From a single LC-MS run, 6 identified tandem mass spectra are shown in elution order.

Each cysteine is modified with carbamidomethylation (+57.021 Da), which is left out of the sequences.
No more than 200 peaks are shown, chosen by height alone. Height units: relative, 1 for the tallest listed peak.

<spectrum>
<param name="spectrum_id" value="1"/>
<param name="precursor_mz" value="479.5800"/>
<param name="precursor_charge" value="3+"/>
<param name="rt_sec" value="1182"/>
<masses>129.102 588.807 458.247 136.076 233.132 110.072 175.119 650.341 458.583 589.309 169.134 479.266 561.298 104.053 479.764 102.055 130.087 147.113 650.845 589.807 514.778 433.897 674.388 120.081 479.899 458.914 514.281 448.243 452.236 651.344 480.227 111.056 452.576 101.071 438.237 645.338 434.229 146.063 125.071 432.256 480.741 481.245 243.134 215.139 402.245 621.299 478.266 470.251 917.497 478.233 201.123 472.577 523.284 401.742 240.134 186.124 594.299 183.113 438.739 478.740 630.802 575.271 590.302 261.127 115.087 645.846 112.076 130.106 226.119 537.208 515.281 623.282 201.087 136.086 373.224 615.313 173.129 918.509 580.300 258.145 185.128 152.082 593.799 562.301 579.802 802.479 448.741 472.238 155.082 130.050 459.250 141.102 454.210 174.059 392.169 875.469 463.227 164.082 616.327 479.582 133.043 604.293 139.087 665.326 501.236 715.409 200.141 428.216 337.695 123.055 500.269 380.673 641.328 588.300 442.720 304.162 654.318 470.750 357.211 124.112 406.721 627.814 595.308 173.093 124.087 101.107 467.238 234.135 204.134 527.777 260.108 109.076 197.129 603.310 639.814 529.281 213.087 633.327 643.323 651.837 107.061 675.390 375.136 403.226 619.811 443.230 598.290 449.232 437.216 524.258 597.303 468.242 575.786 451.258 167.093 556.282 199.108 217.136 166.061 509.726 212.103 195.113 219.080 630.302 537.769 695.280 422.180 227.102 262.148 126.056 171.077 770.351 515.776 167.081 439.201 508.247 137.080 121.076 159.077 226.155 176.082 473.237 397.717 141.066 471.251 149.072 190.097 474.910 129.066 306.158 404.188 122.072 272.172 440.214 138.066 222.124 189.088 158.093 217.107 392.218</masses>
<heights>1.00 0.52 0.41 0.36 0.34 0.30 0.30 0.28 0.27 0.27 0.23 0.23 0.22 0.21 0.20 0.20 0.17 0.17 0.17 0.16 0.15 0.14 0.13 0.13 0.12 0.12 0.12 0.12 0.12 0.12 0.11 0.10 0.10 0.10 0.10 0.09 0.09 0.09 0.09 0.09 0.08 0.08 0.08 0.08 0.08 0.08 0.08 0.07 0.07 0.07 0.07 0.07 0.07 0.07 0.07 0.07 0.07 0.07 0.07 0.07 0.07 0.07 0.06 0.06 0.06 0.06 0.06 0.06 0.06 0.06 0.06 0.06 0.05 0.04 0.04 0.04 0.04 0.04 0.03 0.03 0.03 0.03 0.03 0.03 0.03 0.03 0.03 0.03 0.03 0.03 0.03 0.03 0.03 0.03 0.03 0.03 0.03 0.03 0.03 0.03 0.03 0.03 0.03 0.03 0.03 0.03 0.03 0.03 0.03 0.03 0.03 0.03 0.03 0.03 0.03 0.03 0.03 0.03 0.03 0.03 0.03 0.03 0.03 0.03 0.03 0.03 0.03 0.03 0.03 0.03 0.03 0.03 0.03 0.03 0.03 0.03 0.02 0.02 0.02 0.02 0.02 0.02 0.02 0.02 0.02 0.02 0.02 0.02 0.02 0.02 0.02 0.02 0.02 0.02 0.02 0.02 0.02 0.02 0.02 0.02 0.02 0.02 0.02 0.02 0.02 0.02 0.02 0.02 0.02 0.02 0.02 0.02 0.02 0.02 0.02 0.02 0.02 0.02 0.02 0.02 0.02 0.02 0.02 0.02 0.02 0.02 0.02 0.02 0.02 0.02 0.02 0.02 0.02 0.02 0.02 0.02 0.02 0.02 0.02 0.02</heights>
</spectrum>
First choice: M(ox)IMQDKLEKER
Confidence: 0.99
Elemental formula: C59H105N17O20S2; Theoretical neutral mass: 1435.7163 Da; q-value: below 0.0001; Order taken from the database: none
Ions assigned: 101.071 is imm Q, 101.107 is imm K, 102.055 is imm E, 104.053 is imm M, 158.093 is y1-NH3, 175.119 is y1, 197.129 is b2-CH4SO, 233.132 is a2, 234.135 is a2 M+1, 261.127 is b2, 304.162 is y2, 337.695 is y5^2+, 357.211 is internal-DKL, 375.136 is internal-MQD, 392.169 is b3, 401.742 is y6^2+, 432.256 is y3, 458.247 is precursor-CH4SO^3+, 458.583 is precursor-CH4SO^3+ M+1, 458.914 is precursor-CH4SO^3+ M+2, 459.250 is precursor-CH4SO^3+ M+3, 479.582 is precursor^3+, 500.269 is internal-LEKE, 514.281 is y8-H2O^2+, 514.778 is y8-NH3^2+, 515.281 is y8-NH3^2+ M+1, 523.284 is y8^2+, 561.298 is y4, 562.301 is y4 M+1, 579.802 is y9-H2O^2+, 580.300 is y9-NH3^2+, 588.807 is y9^2+, 589.309 is y9^2+ M+1, 589.807 is y9^2+ M+2, 645.338 is y10^2+, 674.388 is y5, 675.390 is y5 M+1, 802.479 is y6, 917.497 is y7

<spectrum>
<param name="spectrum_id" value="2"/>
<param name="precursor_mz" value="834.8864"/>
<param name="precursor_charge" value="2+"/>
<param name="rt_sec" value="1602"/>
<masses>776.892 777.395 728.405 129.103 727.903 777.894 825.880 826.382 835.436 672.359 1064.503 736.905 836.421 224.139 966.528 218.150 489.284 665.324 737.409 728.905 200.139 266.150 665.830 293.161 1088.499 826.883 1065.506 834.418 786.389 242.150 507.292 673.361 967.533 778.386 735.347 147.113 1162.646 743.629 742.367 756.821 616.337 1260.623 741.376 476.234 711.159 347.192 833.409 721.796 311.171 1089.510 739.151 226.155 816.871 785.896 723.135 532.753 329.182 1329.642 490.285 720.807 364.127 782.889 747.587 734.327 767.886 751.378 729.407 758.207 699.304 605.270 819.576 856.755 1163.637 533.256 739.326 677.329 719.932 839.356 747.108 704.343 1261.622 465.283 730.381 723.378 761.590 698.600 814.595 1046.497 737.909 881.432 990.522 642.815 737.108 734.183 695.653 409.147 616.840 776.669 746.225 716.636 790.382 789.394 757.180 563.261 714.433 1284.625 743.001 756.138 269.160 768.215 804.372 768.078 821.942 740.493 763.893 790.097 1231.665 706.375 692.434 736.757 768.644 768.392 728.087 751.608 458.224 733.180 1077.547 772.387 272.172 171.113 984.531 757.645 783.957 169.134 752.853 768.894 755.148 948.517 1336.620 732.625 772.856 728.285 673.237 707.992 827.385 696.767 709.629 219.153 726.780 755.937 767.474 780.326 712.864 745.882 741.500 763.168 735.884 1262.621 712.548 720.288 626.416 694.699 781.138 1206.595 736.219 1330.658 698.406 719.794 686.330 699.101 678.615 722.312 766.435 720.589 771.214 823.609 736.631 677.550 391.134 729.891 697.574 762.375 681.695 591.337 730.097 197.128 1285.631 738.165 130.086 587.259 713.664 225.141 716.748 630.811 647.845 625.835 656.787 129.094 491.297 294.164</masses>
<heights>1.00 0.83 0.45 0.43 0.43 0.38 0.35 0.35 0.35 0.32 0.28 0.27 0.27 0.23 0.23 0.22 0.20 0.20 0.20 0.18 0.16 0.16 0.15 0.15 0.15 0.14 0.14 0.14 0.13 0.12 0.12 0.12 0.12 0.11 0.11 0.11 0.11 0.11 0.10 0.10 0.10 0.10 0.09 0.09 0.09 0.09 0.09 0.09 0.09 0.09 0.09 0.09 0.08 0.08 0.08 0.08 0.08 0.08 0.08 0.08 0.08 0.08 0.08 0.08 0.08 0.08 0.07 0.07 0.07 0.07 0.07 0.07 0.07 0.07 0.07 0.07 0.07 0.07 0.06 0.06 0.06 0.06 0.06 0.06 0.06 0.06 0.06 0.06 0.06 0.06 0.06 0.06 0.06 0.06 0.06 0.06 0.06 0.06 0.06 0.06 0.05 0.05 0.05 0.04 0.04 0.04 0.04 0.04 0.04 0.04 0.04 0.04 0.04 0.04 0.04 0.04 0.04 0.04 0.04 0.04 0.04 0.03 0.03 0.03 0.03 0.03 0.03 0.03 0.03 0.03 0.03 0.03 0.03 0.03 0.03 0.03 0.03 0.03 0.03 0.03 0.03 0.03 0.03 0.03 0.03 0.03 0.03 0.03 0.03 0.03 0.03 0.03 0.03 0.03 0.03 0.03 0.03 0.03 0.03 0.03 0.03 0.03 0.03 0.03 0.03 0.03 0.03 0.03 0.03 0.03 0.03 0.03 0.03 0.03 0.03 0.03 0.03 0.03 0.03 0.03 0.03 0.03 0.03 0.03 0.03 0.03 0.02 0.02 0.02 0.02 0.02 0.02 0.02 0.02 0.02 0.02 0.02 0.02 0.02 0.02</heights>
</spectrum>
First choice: KCSRQQEFEEEAK
Confidence: 0.90
Elemental formula: C68H109N21O26S; Theoretical neutral mass: 1667.7573 Da; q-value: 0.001; Order taken from the database: K1-F8
Ions assigned: 129.103 is y1-H2O, 130.086 is y1-NH3, 147.113 is y1, 200.139 is y2-H2O, 218.150 is y2, 219.153 is y2 M+1, 329.182 is y3-H2O, 347.192 is y3, 458.224 is y4-H2O, 476.234 is y4, 532.753 is b8^2+, 533.256 is b8^2+ M+1, 587.259 is y5-H2O, 605.270 is y5, 734.327 is y6-H2O, 825.880 is precursor-H2O^2+, 826.382 is precursor-H2O^2+ M+1, 826.883 is precursor-H2O^2+ M+2, 827.385 is precursor-H2O^2+ M+3, 1046.497 is b8-H2O, 1064.503 is b8, 1065.506 is b8 M+1

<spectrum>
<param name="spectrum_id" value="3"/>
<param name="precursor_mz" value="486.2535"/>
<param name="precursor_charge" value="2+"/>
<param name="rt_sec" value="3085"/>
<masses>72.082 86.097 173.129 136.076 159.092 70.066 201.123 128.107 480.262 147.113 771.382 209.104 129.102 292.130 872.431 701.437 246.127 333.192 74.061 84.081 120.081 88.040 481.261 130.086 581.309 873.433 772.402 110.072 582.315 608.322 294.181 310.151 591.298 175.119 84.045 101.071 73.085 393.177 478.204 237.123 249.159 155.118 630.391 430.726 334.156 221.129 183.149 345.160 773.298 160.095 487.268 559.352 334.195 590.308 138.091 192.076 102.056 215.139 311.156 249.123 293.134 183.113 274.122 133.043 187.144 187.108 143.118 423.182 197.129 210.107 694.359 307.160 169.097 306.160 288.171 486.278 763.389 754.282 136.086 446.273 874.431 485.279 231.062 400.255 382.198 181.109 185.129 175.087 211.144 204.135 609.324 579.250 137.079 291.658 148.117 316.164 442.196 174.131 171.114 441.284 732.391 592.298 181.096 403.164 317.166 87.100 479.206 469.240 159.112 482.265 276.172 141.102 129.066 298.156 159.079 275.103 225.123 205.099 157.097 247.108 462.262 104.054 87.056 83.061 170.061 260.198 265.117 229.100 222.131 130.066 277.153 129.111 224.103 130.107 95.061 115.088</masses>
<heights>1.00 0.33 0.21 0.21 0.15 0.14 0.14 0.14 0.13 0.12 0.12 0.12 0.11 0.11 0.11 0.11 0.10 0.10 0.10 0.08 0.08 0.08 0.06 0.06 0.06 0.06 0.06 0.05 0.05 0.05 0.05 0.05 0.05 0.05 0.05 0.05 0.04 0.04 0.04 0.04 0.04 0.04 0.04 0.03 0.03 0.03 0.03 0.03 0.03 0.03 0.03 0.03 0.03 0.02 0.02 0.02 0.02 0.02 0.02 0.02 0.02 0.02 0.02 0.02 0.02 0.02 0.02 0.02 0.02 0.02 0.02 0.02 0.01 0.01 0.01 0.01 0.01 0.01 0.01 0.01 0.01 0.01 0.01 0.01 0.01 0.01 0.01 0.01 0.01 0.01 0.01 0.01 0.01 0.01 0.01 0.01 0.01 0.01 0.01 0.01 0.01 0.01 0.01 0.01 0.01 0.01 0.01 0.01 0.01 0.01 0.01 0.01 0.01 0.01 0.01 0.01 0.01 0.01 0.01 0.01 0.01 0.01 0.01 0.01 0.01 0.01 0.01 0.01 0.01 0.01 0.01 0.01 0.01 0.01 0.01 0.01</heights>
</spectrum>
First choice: VTYQWFK
Confidence: 0.99
Elemental formula: C49H66N10O11; Theoretical neutral mass: 970.4913 Da; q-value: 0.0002; Order taken from the database: none
Ions assigned: 72.082 is imm V, 73.085 is imm V M+1, 74.061 is imm T, 84.045 is imm Q-NH3, 84.081 is imm K-NH3, 101.071 is imm Q, 120.081 is imm F, 129.102 is y1-H2O, 130.086 is y1-NH3, 136.076 is imm Y, 137.079 is imm Y M+1, 147.113 is y1, 148.117 is y1 M+1, 159.092 is imm W, 160.095 is imm W M+1, 173.129 is a2, 174.131 is a2 M+1, 183.113 is b2-H2O, 201.123 is b2, 237.123 is internal-TY-CO, 247.108 is internal-TY-H2O, 265.117 is internal-TY, 276.172 is y2-H2O, 277.153 is y2-NH3, 292.130 is internal-YQ, 293.134 is internal-YQ M+1, 294.181 is y2, 306.160 is internal-WF-CO, 334.156 is internal-WF, 393.177 is internal-TYQ, 480.262 is y3, 481.261 is y3 M+1, 482.265 is y3 M+2, 590.308 is y4-H2O, 591.298 is y4-NH3, 592.298 is y4-NH3 M+1, 608.322 is y4, 609.324 is y4 M+1, 771.382 is y5, 872.431 is y6, 873.433 is y6 M+1, 874.431 is y6 M+2

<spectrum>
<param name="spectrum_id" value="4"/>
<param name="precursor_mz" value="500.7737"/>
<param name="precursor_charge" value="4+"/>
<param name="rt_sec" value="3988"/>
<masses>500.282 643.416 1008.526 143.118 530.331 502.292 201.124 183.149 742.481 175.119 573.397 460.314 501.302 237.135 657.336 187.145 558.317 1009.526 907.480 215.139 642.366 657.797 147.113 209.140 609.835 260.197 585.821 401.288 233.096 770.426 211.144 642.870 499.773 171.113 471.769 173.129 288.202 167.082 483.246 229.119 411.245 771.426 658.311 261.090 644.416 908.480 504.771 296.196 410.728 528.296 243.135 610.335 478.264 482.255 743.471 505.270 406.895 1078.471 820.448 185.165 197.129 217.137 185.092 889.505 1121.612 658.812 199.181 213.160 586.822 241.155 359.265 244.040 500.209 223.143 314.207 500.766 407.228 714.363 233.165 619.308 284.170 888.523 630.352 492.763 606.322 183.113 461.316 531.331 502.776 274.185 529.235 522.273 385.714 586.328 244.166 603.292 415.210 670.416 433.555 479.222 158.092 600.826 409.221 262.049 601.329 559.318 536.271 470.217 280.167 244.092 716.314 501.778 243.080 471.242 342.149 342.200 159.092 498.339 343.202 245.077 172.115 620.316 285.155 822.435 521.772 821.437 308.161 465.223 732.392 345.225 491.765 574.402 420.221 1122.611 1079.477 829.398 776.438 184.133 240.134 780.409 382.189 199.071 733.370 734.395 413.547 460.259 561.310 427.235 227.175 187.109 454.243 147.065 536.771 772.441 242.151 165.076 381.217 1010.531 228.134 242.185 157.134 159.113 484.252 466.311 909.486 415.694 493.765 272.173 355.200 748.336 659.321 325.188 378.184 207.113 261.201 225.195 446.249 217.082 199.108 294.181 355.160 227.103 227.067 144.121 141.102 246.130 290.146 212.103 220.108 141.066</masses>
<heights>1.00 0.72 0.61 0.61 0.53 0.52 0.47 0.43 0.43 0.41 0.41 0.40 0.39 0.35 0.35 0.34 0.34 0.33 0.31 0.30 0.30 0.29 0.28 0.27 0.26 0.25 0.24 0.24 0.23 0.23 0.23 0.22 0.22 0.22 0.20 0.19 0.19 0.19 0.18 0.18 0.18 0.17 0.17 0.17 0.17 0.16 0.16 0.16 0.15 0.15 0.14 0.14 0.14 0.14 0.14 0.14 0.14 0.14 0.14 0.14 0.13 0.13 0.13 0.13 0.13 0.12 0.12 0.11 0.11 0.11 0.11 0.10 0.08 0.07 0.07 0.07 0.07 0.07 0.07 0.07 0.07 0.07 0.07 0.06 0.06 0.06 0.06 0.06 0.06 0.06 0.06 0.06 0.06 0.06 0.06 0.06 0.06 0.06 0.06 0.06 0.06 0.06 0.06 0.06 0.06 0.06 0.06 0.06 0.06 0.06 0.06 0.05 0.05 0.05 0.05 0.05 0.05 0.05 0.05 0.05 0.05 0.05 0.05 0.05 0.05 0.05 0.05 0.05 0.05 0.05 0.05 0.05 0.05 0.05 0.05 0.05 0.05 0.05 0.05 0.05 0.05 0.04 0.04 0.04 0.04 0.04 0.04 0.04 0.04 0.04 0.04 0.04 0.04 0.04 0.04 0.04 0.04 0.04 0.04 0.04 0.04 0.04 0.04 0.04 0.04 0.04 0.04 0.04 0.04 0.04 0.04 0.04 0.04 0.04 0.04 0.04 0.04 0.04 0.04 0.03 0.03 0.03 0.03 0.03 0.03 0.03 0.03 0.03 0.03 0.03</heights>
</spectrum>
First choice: HVYEGKDGAIEDIITVLK
Confidence: 0.99
Elemental formula: C90H146N22O29; Theoretical neutral mass: 1999.0626 Da; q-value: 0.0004; Order taken from the database: H1-V2, Y3-E4, G5-K6, D7-A9, I10-D12
Ions assigned: 147.113 is y1, 209.140 is a2, 237.135 is b2, 242.185 is y2-H2O, 260.197 is y2, 261.201 is y2 M+1, 359.265 is y3, 382.189 is b3-H2O, 460.314 is y4, 461.316 is y4 M+1, 470.217 is b9-H2O^2+, 479.222 is b9^2+, 529.235 is b4, 573.397 is y5, 574.402 is y5 M+1, 657.797 is b12^2+, 714.363 is b6

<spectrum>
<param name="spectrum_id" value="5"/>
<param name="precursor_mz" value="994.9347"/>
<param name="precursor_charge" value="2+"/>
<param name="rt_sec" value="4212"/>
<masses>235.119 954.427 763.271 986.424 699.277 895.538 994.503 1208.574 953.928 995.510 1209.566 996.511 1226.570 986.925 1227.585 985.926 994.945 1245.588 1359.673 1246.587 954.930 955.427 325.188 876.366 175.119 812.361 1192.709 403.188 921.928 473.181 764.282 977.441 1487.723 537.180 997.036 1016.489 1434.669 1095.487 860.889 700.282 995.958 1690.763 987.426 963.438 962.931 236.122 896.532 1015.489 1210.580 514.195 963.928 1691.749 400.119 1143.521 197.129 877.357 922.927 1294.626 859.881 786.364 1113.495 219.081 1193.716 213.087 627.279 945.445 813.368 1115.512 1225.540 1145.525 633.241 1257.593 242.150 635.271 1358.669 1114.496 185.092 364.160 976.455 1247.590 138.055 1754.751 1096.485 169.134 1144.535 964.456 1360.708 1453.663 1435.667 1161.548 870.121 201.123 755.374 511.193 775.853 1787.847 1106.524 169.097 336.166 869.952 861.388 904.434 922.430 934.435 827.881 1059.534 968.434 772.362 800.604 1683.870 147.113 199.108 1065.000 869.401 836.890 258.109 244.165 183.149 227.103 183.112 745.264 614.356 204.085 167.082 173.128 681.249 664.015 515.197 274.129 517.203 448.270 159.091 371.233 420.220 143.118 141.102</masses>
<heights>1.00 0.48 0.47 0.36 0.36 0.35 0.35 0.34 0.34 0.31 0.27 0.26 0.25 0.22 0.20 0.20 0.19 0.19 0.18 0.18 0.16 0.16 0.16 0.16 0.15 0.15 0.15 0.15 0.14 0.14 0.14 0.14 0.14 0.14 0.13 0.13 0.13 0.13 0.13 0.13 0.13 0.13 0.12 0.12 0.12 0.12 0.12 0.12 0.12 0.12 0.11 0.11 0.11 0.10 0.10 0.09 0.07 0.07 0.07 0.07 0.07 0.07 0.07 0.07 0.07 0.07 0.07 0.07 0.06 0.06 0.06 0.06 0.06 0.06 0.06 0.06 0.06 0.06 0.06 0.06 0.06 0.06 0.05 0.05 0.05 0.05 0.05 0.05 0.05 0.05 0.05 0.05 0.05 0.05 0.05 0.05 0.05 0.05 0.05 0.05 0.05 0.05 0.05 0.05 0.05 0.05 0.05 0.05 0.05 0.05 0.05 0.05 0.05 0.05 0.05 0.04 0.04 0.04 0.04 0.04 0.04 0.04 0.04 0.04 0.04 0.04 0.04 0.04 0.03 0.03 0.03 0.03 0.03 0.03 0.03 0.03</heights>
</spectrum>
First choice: HPWDDISYVLPEHM(ox)SM(ox)
Confidence: 0.90
Elemental formula: C88H125N21O28S2; Theoretical neutral mass: 1987.8444 Da; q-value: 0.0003; Order taken from the database: H1-P2, W3-D4, D5-I6, S7-V9, P11-E12, M14-M16
Ions assigned: 159.091 is imm W, 235.119 is b2, 236.122 is b2 M+1, 364.160 is internal-PEH, 400.119 is y3, 403.188 is b3-H2O, 473.181 is y4-CH4SO, 514.195 is internal-PWDD, 515.197 is internal-PWDD M+1, 537.180 is y4, 627.279 is internal-PWDDI, 633.241 is b5-H2O, 699.277 is y6-CH4SO, 700.282 is y6-CH4SO M+1, 745.264 is y6-H2O, 763.271 is y6, 764.282 is y6 M+1, 786.364 is b13-H2O^2+, 812.361 is y7-CH4SO, 813.368 is y7-CH4SO M+1, 859.881 is b14-H2O^2+, 876.366 is y7, 962.931 is precursor-CH4SO^2+, 963.438 is precursor-CH4SO^2+ M+1, 985.926 is precursor-H2O^2+, 986.424 is precursor-NH3^2+, 986.925 is precursor-NH3^2+ M+1, 987.426 is precursor-NH3^2+ M+2, 1095.487 is b9-H2O, 1096.485 is b9-H2O M+1, 1113.495 is b9, 1114.496 is b9 M+1, 1208.574 is b10-H2O, 1225.540 is y10, 1226.570 is b10, 1434.669 is b12-H2O, 1435.667 is b12-H2O M+1, 1453.663 is y12, 1754.751 is y14

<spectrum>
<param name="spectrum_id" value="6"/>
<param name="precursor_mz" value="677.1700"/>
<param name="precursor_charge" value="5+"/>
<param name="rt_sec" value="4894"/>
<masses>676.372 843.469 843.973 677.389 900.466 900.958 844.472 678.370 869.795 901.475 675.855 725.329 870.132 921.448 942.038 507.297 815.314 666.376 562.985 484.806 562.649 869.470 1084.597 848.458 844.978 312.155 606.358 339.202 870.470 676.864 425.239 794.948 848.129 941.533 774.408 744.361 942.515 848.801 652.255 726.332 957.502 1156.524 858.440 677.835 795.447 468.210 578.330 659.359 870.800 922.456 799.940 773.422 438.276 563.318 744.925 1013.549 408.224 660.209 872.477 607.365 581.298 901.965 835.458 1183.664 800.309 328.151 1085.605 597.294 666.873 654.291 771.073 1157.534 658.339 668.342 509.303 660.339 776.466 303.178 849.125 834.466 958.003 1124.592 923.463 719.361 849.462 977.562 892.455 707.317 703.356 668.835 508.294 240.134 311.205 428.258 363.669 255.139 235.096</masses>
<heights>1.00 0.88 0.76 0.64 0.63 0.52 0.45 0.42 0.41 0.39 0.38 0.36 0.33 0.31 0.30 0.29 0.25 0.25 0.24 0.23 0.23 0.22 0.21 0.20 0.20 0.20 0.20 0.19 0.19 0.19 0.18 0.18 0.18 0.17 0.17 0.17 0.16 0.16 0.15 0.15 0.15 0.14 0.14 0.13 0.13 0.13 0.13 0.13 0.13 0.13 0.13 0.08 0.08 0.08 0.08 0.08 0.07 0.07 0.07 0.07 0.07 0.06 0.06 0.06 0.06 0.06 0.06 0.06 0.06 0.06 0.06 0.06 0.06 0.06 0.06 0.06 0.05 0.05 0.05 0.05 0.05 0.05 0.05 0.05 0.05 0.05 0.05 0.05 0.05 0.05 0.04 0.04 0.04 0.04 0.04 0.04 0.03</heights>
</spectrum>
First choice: VAPAPAAVVPPTGPGM(ox)APVPTGVFTDIPISNIRR
Confidence: 0.90
Elemental formula: C153H249N41O43S; Theoretical neutral mass: 3380.8279 Da; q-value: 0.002; Order taken from the database: V1-A4, P5-A6, P10-T12, G13-A17, P18-V19, T21-V23, F24-D26, P28-R34
Ions assigned: 240.134 is internal-APA, 339.202 is b4, 408.224 is internal-PAPAA, 428.258 is y7^2+, 484.806 is y8^2+, 507.297 is b6, 562.649 is y15^3+, 562.985 is y15^3+ M+1, 563.318 is y15^3+ M+2, 578.330 is b7, 666.376 is y11^2+, 666.873 is y11^2+ M+1, 771.073 is y22^3+, 776.466 is b9, 794.948 is y14^2+, 795.447 is y14^2+ M+1, 834.466 is y15-H2O^2+, 843.469 is y15^2+, 843.973 is y15^2+ M+1, 844.472 is y15^2+ M+2, 844.978 is y15^2+ M+3, 869.470 is y25^3+, 941.533 is y17^2+, 942.038 is y17^2+ M+1

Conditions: The study's record names Homo sapiens and Mus musculus. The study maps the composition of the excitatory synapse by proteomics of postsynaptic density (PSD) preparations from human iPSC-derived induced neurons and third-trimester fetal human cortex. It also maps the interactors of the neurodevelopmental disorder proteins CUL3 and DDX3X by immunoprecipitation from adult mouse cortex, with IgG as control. Sample details: strain: hiPSC-derived induced neurons; material: induced neurons; time: 3 weeks; extract: postsynaptic density fraction. The enzyme used for digestion was trypsin. The instrument was Q Exactive, and the fragmentation method was HCD.